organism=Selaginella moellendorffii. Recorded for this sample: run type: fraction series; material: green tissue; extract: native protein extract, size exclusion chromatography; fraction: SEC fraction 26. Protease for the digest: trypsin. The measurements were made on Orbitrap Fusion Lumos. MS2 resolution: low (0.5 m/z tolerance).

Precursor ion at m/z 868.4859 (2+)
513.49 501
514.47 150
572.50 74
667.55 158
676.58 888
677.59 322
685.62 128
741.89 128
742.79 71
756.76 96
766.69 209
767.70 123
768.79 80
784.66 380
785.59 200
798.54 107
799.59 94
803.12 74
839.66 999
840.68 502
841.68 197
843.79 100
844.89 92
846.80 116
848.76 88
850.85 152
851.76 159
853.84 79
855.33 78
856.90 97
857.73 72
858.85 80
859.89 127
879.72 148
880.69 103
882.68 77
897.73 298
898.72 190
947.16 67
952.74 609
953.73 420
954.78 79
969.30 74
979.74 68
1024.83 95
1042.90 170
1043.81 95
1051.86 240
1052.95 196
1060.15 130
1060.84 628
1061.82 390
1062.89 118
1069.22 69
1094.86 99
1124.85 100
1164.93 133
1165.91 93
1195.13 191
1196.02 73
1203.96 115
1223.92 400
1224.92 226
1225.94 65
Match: SLEEILVLYYPLAGR
ID confidence: 99%
Formula: C82H130N18O23 | Mass error: +0.9 ppm | Intensity explained: 71% | Bond coverage: 6 of 14 | Source protein: BAHD family acyltransferase, clade V (BAHDe1-1, D8SDL1) | Residues: 86-100 | Taxon: Selaginella moellendorffii
Annotation: 839.66 y7, 676.58 y6, 1060.84 b9, 952.74 y8, 840.68 y7 iso1, 513.49 y5, 953.73 y8 iso1, 1223.92 b10, 1061.82 b9 iso1, 784.66 b7, 677.59 y6 iso1, 897.73 b8, 1051.86 y9, 1224.92 b10 iso1, 766.69 b7-18, 785.59 b7 iso1, 1052.95 y9 iso1, 898.72 b8 iso1, 667.55 b6-18, 514.47 y5 iso1, 879.72 b8-18, 1164.93 y10, 685.62 b6, 859.89 prec-18^2, 767.70 b7-18 iso1, 880.69 b8-18 iso1, 1165.91 y10 iso1, 572.50 b5